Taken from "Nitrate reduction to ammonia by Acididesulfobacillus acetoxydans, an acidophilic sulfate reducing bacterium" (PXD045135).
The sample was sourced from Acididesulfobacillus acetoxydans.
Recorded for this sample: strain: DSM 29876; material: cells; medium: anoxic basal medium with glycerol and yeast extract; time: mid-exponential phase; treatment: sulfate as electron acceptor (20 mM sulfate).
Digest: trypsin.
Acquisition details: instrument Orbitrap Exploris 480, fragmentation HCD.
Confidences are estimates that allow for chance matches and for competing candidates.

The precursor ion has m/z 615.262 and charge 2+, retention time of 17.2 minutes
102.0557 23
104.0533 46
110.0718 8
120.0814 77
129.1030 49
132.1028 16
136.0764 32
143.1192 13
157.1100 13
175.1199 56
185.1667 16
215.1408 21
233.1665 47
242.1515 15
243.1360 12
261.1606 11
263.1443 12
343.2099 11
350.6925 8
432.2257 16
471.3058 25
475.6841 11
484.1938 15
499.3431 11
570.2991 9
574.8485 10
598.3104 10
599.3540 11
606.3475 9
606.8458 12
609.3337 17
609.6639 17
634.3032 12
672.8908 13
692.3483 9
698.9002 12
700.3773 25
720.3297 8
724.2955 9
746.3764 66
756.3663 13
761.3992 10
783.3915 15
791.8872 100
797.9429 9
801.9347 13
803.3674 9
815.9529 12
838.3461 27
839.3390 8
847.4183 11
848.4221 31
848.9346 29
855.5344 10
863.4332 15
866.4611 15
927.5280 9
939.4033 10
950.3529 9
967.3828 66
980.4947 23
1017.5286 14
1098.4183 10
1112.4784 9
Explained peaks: {"y1+ +L": 132.1028, "y2+ +M": 263.1443, "b7+": 724.2955, "b8+ +N": 838.3461, "b9+ +E": 967.3828, "b9++": 484.1938, "b10+ +M": 1098.4183, "b9-NH3+": 950.3529, "b9-NH3++": 475.6841, "a2+": 143.1192, "immonium E": 102.0557, "immonium M": 104.0533, "immonium H": 110.0718}
Leading candidate: LGHDDEGNEML
Estimated confidence: likely, 65%